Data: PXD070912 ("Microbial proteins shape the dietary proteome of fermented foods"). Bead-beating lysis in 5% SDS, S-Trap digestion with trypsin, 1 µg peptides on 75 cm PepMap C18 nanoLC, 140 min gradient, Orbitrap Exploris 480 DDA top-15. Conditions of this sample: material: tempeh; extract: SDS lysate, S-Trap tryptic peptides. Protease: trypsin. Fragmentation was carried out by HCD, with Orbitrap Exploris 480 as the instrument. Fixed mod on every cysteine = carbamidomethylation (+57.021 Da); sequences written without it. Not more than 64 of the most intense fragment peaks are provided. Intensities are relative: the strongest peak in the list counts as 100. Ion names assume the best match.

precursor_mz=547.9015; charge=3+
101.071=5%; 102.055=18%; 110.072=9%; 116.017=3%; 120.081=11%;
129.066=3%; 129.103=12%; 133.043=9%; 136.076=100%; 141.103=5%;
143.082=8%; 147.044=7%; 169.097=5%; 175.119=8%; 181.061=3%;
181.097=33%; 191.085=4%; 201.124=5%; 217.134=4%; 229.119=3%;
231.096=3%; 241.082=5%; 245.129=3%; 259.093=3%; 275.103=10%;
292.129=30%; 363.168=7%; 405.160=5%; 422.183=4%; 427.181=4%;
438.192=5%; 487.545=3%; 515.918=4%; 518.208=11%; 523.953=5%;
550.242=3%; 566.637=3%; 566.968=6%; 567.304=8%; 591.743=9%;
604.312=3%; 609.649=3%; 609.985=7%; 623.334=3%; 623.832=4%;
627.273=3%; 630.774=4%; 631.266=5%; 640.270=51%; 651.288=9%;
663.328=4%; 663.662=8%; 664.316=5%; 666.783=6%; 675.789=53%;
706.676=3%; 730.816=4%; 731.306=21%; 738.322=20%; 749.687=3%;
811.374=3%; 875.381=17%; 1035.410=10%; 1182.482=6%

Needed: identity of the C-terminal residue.
The residue is arginine (R).

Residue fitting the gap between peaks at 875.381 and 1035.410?
The separation is 160.029, consistent with cysteine (C) with carbamidomethylation at residue mass 160.031.

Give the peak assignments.
101.07 is imm Q; 110.07 is imm H; 120.08 is imm F; 133.04 is imm C(cam); 136.08 is imm Y; 141.10 is AP-CO internal; 169.10 is AP internal; 175.12 is y1+; 217.13 is PF-CO internal; 245.13 is PF internal; 275.10 is b2-NH3+; 292.13 is b2+; 363.17 is b3+; 405.16 is y3-NH3+; 422.18 is y3+; 427.18 is y10+++; 438.19 is y7++; 518.21 is y8++; 550.24 is y4+; 591.74 is y9++; 631.27 is y10-H2O++; 640.27 is y10++; 651.29 is y5+; 666.78 is y11-H2O++; 675.79 is y11++; 730.82 is y12-H2O++; 731.31 is y12-NH3++; 738.32 is y6+; 875.38 is y7+; 1035.41 is y8+; 1182.48 is y9+

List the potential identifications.
YQAPFCHSTQCSR (almost certain, 99%)